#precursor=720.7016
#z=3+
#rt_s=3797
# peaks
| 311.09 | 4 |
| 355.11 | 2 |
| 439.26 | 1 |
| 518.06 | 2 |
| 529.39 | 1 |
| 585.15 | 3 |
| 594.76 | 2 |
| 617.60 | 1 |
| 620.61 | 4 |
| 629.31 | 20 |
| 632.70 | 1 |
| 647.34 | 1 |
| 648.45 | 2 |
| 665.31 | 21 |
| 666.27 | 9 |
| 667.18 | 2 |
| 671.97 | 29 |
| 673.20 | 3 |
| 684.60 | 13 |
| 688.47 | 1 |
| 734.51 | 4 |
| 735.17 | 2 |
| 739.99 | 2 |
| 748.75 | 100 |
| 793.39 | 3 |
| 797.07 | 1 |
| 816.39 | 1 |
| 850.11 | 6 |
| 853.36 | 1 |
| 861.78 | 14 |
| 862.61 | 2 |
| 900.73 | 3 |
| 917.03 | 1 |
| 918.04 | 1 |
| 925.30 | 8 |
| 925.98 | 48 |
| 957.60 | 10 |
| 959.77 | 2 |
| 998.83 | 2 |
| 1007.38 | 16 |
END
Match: IARFAEQPVRAQQPEQYE
Reliability: 99%
Not ruled out: none
Chemical formula: C95H146N28O30
Error: +3.2 ppm
Bonds covered: 7 of 17
Organism: Schizosaccharomyces pombe
Order not fixed by the main ion series: I1-R10, P14-E15
Fragment assignments: y2 (311.09), b10(2+) (585.15), b11(2+) (620.61), y5 (665.31), y5 isotope (666.27), b17(3+) (671.97), b12(2+) (684.60), b13(2+) (748.75), y6 (793.39), b15(2+) (861.78), b16(2+) (925.98), b17(2+) (1007.38)

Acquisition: The sample under study is from Schizosaccharomyces pombe OY26. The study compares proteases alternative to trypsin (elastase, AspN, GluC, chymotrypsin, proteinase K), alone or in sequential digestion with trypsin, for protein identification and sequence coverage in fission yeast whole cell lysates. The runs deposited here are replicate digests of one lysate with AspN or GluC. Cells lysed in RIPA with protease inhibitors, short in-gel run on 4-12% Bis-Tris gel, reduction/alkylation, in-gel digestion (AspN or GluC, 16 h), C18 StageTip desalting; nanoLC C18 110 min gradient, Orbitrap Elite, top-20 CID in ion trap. The sample: strain: oy26; material: whole cell lysate; extract: in-gel digest with GluC. Protease for the digest: Glu-C. Spectra were acquired by CID fragmentation; the instrument was LTQ Orbitrap Elite. MS2 resolution: low (0.5 m/z tolerance).